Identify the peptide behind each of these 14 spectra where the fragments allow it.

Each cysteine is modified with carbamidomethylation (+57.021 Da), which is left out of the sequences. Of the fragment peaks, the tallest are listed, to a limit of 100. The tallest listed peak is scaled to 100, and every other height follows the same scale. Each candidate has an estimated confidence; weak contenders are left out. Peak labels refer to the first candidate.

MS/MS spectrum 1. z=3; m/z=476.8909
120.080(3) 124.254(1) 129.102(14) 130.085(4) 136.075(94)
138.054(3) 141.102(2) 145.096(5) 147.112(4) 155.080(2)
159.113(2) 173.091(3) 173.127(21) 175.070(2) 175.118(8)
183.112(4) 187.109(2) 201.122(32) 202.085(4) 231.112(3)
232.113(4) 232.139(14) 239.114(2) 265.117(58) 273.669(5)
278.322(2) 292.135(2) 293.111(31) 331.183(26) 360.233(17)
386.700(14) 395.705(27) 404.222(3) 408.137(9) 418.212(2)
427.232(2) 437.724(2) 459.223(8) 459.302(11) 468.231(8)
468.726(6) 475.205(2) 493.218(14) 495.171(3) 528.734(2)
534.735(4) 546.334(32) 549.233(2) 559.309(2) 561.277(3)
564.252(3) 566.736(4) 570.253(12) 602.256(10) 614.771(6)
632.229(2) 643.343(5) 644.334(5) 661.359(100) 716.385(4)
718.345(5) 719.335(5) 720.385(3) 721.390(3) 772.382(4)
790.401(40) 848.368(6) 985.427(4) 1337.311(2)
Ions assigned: no assignments
Peptide call: no confident match
Precursor neutral mass: 1427.651 Da

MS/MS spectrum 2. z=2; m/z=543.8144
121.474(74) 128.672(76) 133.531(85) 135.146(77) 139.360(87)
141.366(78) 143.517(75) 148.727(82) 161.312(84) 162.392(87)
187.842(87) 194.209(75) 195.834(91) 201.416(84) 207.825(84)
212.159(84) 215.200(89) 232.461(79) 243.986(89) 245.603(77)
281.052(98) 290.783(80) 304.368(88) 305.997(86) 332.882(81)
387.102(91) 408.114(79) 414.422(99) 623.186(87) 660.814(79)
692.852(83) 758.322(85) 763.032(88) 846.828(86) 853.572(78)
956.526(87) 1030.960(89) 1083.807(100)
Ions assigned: no assignments
Peptide call: no reliable match
Precursor neutral mass: 1085.614 Da

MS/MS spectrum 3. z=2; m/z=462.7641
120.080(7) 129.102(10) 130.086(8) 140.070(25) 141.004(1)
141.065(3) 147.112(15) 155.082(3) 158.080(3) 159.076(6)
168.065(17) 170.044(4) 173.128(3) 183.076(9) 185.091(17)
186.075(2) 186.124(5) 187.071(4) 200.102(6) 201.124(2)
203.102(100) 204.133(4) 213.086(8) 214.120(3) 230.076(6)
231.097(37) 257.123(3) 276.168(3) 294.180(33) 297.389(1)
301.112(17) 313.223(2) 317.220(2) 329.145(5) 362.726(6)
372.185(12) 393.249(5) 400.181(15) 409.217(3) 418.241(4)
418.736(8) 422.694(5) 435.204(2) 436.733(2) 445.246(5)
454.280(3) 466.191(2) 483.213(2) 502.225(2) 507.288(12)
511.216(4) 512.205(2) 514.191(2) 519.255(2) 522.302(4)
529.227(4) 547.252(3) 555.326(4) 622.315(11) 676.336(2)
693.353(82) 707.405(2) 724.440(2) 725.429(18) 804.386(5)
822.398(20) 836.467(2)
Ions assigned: no assignments
Peptide call: no peptide assigned
Precursor neutral mass: 923.514 Da

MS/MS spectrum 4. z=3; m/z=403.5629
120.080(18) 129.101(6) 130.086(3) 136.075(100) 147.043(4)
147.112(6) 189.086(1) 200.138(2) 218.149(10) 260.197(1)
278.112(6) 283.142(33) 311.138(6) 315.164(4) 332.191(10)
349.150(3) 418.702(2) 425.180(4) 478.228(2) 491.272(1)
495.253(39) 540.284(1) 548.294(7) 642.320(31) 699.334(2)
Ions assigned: no assignments
Peptide call: none found
Precursor neutral mass: 1207.667 Da

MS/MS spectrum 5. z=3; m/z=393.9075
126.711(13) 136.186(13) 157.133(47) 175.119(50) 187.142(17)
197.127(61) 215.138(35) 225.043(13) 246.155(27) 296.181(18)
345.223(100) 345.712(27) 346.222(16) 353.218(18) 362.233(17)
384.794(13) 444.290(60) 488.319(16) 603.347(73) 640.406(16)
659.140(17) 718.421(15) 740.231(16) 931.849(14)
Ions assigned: no assignments
Peptide call: none found
Precursor neutral mass: 1178.701 Da

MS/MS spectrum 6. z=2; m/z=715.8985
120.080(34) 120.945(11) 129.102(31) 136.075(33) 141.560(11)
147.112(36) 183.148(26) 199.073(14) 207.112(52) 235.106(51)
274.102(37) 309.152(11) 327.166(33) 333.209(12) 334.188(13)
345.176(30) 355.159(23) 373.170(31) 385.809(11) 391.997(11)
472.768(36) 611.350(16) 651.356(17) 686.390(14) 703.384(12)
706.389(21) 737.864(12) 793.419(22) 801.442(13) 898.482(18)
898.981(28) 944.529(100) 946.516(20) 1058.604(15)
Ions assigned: no assignments
Peptide call: no reliable match
Precursor neutral mass: 1429.782 Da

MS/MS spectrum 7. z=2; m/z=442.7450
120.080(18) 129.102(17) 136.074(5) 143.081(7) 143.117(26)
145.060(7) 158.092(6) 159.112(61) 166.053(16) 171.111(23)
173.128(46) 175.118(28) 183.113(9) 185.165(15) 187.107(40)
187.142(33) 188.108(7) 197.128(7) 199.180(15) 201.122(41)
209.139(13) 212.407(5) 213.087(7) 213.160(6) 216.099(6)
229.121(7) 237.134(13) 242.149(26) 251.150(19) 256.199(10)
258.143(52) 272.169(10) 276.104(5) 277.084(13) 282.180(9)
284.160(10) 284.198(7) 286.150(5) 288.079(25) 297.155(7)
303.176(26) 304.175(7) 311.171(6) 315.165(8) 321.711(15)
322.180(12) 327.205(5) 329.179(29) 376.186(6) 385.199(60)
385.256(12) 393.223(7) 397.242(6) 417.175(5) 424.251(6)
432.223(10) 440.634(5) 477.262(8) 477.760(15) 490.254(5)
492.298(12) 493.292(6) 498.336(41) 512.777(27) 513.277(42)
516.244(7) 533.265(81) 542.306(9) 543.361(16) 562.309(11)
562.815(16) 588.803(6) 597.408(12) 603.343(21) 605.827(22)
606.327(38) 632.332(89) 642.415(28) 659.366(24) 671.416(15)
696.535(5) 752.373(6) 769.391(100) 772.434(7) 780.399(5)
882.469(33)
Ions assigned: 145.060 [a(2)] | 158.092 [y(1)-NH3] | 175.118 [y(1)] | 272.169 [y(2)] | 288.079 [b(3)] | 385.256 [y(3)] | 498.336 [y(4)] | 597.408 [y(5)]
Peptide call: DGDVLLPR
Certainty: more likely than not
Precursor neutral mass: 883.475 Da

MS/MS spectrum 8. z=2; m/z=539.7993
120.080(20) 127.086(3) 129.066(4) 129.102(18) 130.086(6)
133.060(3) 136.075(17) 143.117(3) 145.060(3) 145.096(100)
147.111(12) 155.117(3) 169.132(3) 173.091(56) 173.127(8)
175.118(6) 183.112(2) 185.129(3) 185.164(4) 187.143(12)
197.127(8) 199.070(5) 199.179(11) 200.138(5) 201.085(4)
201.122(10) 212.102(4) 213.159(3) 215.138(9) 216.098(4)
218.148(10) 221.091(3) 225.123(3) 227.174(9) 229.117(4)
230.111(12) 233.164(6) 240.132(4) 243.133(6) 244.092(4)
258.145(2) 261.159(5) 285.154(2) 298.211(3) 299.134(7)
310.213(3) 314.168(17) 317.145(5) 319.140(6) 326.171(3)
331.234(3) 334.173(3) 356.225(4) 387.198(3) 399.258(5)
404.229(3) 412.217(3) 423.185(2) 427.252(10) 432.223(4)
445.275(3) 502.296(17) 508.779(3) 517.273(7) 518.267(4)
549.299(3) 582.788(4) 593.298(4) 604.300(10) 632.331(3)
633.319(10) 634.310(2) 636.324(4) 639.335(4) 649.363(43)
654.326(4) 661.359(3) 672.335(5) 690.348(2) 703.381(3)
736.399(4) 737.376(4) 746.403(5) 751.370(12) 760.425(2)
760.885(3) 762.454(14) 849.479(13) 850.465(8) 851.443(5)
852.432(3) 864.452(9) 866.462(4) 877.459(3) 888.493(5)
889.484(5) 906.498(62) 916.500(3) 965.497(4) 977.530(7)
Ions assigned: 120.080 [Imm-F] | 129.066 [int(AG)] | 129.102 [y(1)-H2O] | 130.086 [y(1)-NH3] | 145.060 [int(GS)] | 145.096 [a(2)] | 147.111 [y(1)] | 173.091 [b(2)] | 185.129 [int(IA)] | 200.138 [y(2)-H2O] | 201.122 [y(2)-NH3] | 212.102 [b(3)-H2O] | 216.098 [int(AGS)] | 218.148 [y(2)] | 230.111 [b(3)] | 233.164 [int(LF-CO)] | 240.132 [int(GSL-H2O)] | 243.133 [y(5)-NH3²⁺] | 258.145 [int(GSL)] | 261.159 [int(LF)] | 285.154 [int(GNI)] | 299.134 [b(4)-H2O] | 317.145 [b(4)] | 319.140 [int(FGN)] | 331.234 [y(3)] | 412.217 [b(5)-H2O] | 432.223 [int(LFGN)] | 445.275 [y(4)] | 502.296 [y(5)] | 632.331 [y(6)-NH3] | 634.310 [b(7)] | 649.363 [y(6)] | 762.454 [y(7)] | 849.479 [y(8)] | 888.493 [y(9)-H2O] | 889.484 [y(9)-NH3] | 906.498 [y(9)] | 977.530 [y(10)]
Peptide call: TAGSLFGNIAK
Certainty: highly likely
Precursor error: +2.0 ppm
Backbone bonds with an ion: 10 of 10
Precursor neutral mass: 1077.584 Da

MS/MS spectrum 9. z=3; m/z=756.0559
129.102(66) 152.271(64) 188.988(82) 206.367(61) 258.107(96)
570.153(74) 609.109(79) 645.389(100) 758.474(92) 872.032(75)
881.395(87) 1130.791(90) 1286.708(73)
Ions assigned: 129.102 [y(1)-H2O] | 645.389 [y(6)] | 758.474 [y(7)] | 881.395 [b(8)]
Peptide call: VDHESALEQEQELLINTLGK
Certainty: about even
Precursor neutral mass: 2265.146 Da

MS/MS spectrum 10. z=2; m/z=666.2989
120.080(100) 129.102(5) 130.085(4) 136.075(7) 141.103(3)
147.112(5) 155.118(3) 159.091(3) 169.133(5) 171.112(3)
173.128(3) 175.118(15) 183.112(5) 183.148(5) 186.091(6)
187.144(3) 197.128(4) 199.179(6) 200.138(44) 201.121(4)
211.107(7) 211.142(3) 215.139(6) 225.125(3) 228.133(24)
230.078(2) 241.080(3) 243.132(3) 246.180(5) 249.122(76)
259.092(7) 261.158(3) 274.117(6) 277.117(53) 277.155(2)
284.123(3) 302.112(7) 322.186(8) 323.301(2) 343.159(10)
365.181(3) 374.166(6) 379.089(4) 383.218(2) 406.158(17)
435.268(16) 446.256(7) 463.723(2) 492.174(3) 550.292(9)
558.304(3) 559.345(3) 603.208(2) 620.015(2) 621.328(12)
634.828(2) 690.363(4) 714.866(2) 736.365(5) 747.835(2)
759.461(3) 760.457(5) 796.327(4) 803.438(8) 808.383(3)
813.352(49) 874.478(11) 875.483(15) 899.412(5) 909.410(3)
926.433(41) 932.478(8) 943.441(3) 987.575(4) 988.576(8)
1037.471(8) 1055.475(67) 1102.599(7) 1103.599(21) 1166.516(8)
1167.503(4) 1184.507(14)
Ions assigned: no assignments
Peptide call: no peptide assigned
Precursor neutral mass: 1330.583 Da

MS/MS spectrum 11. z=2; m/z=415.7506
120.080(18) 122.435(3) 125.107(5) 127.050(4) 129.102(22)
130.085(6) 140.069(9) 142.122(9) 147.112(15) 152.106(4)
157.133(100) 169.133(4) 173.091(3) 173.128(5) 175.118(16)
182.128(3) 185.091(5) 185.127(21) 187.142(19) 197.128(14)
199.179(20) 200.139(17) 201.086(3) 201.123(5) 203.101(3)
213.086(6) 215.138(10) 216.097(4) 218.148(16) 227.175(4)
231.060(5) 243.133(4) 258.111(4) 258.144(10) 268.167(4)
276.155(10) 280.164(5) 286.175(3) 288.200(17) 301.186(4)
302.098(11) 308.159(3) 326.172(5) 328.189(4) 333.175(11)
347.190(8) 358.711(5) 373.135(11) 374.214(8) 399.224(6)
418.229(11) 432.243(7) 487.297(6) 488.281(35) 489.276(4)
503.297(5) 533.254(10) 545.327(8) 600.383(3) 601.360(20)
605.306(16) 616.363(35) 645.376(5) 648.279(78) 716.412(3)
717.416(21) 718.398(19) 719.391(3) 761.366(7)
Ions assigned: 129.102 [y(1)-H2O] | 130.085 [y(1)-NH3] | 147.112 [y(1)] | 187.142 [a(2)] | 197.128 [b(2)-H2O] | 200.139 [y(2)-H2O] | 201.123 [y(2)-NH3] | 215.138 [b(2)] | 218.148 [y(2)] | 268.167 [b(3)-H2O] | 286.175 [b(3)] | 333.175 [y(3)] | 399.224 [int(ALVD)] | 432.243 [y(4)] | 545.327 [y(5)] | 616.363 [y(6)] | 717.416 [y(7)]
Peptide call: LTALVDAK
Certainty: highly likely
Precursor error: -5.1 ppm
Backbone bonds with an ion: 7 of 7
Precursor neutral mass: 829.487 Da

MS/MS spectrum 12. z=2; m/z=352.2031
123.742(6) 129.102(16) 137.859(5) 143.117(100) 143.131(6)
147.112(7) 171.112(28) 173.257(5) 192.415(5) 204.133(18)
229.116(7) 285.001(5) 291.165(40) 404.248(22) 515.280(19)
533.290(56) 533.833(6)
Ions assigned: 129.102 [y(1)-H2O] | 143.117 [a(2)] | 147.112 [y(1)] | 171.112 [b(2)] | 204.133 [y(2)] | 229.116 [int(VE)] | 291.165 [y(3)] | 404.248 [y(4)] | 515.280 [y(5)-H2O] | 533.290 [y(5)]
Peptide call: AVEISGK
Certainty: highly likely
Precursor error: +0.6 ppm
Backbone bonds with an ion: 5 of 6
Precursor neutral mass: 702.392 Da

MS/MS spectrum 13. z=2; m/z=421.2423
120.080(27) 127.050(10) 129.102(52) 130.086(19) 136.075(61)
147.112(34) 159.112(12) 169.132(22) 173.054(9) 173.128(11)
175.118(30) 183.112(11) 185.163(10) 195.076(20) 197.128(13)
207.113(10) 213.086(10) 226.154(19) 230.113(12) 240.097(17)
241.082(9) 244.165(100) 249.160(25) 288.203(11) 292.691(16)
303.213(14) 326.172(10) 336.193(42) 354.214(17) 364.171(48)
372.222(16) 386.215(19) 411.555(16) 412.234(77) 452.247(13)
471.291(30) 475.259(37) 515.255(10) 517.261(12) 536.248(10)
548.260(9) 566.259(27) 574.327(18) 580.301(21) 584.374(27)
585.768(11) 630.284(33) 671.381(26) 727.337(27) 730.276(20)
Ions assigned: 129.102 [y(1)-H2O] | 130.086 [y(1)-NH3] | 147.112 [y(1)] | 226.154 [y(2)-H2O] | 230.113 [a(2)] | 240.097 [b(2)-H2O] | 241.082 [b(2)-NH3] | 244.165 [y(2)] | 292.691 [y(5)²⁺] | 354.214 [y(3)-H2O] | 372.222 [y(3)] | 412.234 [p-H2O²⁺] | 452.247 [b(4)-H2O] | 471.291 [y(4)] | 580.301 [b(5)-H2O] | 584.374 [y(5)]
Peptide call: QEIVQPK
Certainty: highly likely
Precursor error: -0.6 ppm
Backbone bonds with an ion: 5 of 6
Precursor neutral mass: 840.470 Da

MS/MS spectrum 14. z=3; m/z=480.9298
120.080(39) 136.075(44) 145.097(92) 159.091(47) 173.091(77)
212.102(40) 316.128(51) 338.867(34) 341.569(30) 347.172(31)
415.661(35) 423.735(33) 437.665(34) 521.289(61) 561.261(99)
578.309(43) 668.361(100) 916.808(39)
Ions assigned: 136.075 [Imm-Y] | 145.097 [a(2)] | 159.091 [Imm-W] | 173.091 [b(2)] | 212.102 [int(GGP)] | 521.289 [y(8)²⁺] | 578.309 [y(10)²⁺] | 668.361 [y(5)]
Peptide call: TAIGGPYLGIHWR
Certainty: highly likely
Precursor error: +0.1 ppm
Backbone bonds with an ion: 4 of 12
Precursor neutral mass: 1439.768 Da

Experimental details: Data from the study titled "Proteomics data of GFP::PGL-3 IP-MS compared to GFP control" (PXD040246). Biological source: Caenorhabditis elegans. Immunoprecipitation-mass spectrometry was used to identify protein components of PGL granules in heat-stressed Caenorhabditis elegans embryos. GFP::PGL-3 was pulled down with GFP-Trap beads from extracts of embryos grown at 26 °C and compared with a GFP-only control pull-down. Proteolytic enzyme: trypsin. Recorded with HCD fragmentation (instrument: Orbitrap Exploris 480).